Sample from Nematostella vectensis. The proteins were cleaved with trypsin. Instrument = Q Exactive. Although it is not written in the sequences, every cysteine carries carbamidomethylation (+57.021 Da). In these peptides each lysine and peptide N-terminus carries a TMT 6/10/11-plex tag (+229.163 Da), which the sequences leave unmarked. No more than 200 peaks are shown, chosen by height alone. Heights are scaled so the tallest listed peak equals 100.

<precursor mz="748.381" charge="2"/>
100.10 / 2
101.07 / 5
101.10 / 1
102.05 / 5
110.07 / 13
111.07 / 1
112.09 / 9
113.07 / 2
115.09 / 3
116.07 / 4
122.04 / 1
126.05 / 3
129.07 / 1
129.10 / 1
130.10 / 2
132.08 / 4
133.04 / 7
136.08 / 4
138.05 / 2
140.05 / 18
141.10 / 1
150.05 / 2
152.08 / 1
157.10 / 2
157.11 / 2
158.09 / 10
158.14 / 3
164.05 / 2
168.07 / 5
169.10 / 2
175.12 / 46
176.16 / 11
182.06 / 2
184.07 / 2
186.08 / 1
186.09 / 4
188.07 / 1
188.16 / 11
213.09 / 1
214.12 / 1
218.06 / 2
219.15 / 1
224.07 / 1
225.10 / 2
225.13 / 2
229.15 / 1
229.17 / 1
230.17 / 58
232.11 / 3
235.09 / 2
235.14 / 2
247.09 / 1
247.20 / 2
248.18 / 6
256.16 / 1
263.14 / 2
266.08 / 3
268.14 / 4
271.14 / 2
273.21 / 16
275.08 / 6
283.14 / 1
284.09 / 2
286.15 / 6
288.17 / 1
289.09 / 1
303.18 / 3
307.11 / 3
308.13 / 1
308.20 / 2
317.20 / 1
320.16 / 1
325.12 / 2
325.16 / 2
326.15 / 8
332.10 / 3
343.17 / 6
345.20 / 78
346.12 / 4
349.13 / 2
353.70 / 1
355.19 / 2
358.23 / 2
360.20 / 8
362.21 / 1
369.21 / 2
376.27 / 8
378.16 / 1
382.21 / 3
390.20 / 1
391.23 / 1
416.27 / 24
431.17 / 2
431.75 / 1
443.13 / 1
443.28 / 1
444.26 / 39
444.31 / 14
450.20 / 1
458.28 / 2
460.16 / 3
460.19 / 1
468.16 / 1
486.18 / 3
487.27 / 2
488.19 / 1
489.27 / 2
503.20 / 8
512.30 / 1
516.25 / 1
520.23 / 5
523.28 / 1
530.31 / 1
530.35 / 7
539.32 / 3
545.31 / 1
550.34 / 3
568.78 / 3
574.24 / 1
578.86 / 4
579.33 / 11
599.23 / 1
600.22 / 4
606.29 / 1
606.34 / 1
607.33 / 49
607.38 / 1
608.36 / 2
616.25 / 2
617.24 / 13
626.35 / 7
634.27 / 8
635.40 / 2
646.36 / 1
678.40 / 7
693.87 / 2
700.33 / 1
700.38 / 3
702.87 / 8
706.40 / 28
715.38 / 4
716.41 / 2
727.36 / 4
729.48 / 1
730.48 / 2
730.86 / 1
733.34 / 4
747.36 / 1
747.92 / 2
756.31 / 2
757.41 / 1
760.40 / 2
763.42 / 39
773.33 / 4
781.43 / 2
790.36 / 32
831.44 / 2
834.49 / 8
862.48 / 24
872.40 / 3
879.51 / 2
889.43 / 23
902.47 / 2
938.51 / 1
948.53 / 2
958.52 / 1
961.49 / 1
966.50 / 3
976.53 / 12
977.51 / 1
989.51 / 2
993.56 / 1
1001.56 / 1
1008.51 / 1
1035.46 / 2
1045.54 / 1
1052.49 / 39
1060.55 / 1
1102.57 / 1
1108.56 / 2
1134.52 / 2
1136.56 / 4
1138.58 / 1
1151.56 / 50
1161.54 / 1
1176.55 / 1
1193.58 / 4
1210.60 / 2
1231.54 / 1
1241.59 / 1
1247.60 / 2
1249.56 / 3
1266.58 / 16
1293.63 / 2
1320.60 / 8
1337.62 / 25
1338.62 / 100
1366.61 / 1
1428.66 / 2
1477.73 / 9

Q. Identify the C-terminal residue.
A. R = arginine.

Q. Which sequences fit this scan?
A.
1. DVYVGVNCGQR	99%

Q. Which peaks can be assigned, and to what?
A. immonium Q (101.07), immonium R-NH3 (112.09), int(VG-CO) (129.10), immonium C(cam) (133.04), immonium Y (136.08), int(VG) (157.10), y1-H2O (157.11), y1-NH3 (158.09), y1 (175.12), int(GQ) (186.09), int(VN) (214.12), int(CG) (218.06), intact tag (230.17), int(VY-CO) (235.14), int(NC-CO) (247.09), int(VGV) (256.16), int(VY) (263.14), int(GVN) (271.14), int(NC) (275.08), y2-NH3 (286.15), y2 (303.18), a1 (317.20), int(YVG) (320.16), int(NCG) (332.10), y3-NH3 (343.17), b1 (345.20), int(CGQ) (346.12), y3 (360.20), int(VYV) (362.21), a2 (416.27), int(GVNC) (431.17), b2 (444.26), int(NCGQ) (460.16), y4-NH3 (503.20), y4 (520.23), a3 (579.33), b3 (607.33), y5-NH3 (617.24), y5 (634.27), a4 (678.40), b4 (706.40), y6 (733.34), b5 (763.42), y7-NH3 (773.33), y7 (790.36), a6 (834.49), b6 (862.48), y8-NH3 (872.40), y8 (889.43), a7 (948.53), b7-H2O (958.52), b7 (976.53), y9-NH3 (1035.46), y9 (1052.49), a8 (1108.56), y10-NH3 (1134.52), b8 (1136.56), y10 (1151.56), b9-NH3 (1176.55), b9 (1193.58)

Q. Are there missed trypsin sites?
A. There are none.

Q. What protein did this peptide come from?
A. Integrin beta (NEMVEDRAFT_v1g91193, A7RRW0), residues 537 to 547.

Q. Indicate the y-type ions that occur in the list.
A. y1, y2, y3, y4, y5, y6, y7, y8, y9 and y10.